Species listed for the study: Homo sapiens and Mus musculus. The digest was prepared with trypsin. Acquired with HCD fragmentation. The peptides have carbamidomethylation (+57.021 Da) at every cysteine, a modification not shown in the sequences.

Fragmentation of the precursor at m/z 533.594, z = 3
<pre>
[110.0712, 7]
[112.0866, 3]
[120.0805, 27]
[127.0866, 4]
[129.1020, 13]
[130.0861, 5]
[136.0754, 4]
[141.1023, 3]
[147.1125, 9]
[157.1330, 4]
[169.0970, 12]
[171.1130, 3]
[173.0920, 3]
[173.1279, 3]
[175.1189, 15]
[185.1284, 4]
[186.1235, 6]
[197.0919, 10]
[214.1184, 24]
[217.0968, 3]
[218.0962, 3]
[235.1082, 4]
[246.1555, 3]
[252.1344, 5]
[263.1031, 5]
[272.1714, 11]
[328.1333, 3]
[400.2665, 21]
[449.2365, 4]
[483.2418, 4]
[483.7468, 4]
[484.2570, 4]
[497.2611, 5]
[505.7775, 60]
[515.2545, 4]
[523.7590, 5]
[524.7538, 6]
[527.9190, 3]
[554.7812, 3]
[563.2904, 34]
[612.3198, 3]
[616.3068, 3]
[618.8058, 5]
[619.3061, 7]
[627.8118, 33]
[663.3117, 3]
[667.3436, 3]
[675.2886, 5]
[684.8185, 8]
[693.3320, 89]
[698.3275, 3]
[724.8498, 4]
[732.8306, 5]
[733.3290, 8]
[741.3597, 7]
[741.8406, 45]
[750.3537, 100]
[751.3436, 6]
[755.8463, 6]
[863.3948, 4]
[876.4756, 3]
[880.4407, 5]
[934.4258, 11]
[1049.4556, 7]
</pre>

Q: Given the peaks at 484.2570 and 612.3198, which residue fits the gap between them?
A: They sit 128.0628 apart, and that matches glutamine (Q) (residue mass 128.0586).

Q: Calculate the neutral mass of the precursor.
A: 1597.760 Da, where the mass equals 3 times (m/z − 1.00728).

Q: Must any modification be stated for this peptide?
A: The answer is no.

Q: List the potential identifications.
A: VNMEDLREQTHAR, very high, 99%

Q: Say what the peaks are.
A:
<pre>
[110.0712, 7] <imm H>
[112.0866, 3] <imm R-NH3>
[120.0805, 27] <n/a>
[127.0866, 4] <n/a>
[129.1020, 13] <n/a>
[130.0861, 5] <n/a>
[136.0754, 4] <n/a>
[141.1023, 3] <n/a>
[147.1125, 9] <n/a>
[157.1330, 4] <n/a>
[169.0970, 12] <n/a>
[171.1130, 3] <n/a>
[173.0920, 3] <n/a>
[173.1279, 3] <n/a>
[175.1189, 15] <y1>
[185.1284, 4] <n/a>
[186.1235, 6] <a2>
[197.0919, 10] <b2-NH3>
[214.1184, 24] <b2>
[217.0968, 3] <n/a>
[218.0962, 3] <n/a>
[235.1082, 4] <n/a>
[246.1555, 3] <y2>
[252.1344, 5] <n/a>
[263.1031, 5] <n/a>
[272.1714, 11] <n/a>
[328.1333, 3] <b3-NH3>
[400.2665, 21] <n/a>
[449.2365, 4] <y7 2+>
[483.2418, 4] <n/a>
[483.7468, 4] <n/a>
[484.2570, 4] <y4>
[497.2611, 5] <y8-NH3 2+>
[505.7775, 60] <y8 2+>
[515.2545, 4] <internal REQT>
[523.7590, 5] <n/a>
[524.7538, 6] <n/a>
[527.9190, 3] <p-NH3 3+>
[554.7812, 3] <y9-NH3 2+>
[563.2904, 34] <y9 2+>
[612.3198, 3] <y5>
[616.3068, 3] <n/a>
[618.8058, 5] <y10-H2O 2+>
[619.3061, 7] <y10-H2O 2+ 13C>
[627.8118, 33] <y10 2+>
[663.3117, 3] <n/a>
[667.3436, 3] <n/a>
[675.2886, 5] <n/a>
[684.8185, 8] <y11-NH3 2+>
[693.3320, 89] <y11 2+>
[698.3275, 3] <n/a>
[724.8498, 4] <n/a>
[732.8306, 5] <n/a>
[733.3290, 8] <n/a>
[741.3597, 7] <y6>
[741.8406, 45] <y12-NH3 2+>
[750.3537, 100] <y12 2+>
[751.3436, 6] <n/a>
[755.8463, 6] <n/a>
[863.3948, 4] <n/a>
[876.4756, 3] <n/a>
[880.4407, 5] <y7-NH3>
[934.4258, 11] <n/a>
[1049.4556, 7] <n/a>
</pre>

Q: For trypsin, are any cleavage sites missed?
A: 1, C-terminal to R7.

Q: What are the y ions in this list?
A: y1, y2, y4, y5, y6, y7, y8, y9, y10, y11 and y12.

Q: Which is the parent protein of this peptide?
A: Septin-6 (Septin6, Q9R1T4, Mus musculus), residues 281 to 293.